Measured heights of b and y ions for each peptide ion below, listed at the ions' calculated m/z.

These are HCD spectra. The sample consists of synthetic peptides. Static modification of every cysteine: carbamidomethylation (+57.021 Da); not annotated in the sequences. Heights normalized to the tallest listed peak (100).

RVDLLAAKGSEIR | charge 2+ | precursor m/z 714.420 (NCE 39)
175.119 65 y1
256.177 9 b2
288.203 100 y2
371.204 100 b3
462.785 5 b9++
484.288 13 b4
504.278 4 y4
506.301 3 b10++
561.299 14 y5
570.822 3 b11++
586.835 2 y11++
597.372 14 b5
627.364 3 b12++
636.370 2 y12++
668.409 20 b6
689.394 10 y6
739.446 28 b7
760.431 15 y7
831.468 29 y8
867.541 14 b8
924.562 3 b9
944.552 19 y9
1011.595 4 b10
1057.636 51 y10
1140.637 32 b11
1172.663 16 y11
1253.721 5 b12
1271.732 14 y12

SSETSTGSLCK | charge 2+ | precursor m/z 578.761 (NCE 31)
147.113 34 y1
175.071 45 b2
304.114 16 b3
307.143 32 y2
405.162 16 b4
420.228 12 y3
507.260 17 y4
564.281 57 y5
665.329 55 y6
752.361 96 y7
853.408 100 y8
982.451 42 y9
1069.483 11 y10

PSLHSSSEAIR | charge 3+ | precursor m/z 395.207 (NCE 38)
175.119 100 y1
185.092 14 b2
218.121 30 b4++
288.203 10 y2
359.240 47 y3
443.723 21 y8++
488.283 23 y4
575.315 40 y5
662.347 39 y6
749.379 84 y7
886.438 17 y8

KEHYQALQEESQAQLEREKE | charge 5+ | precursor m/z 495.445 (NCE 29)
148.060 100 y1
258.145 7 b2
276.155 10 y2
343.666 9 b5++
345.674 5 y5++
379.185 46 b6++
395.204 15 b3
402.217 9 y6++
435.727 66 b7++
466.246 17 y7++
499.756 53 b8++
501.764 65 y8++
561.299 17 y4
564.278 64 b9++
565.794 34 y9++
609.310 94 y10++
673.831 15 y11++
690.340 17 b17+++
690.342 17 y5
738.352 7 y12++
757.363 18 b6
803.426 23 y6
870.447 15 b7
931.484 7 y7
1002.521 15 y8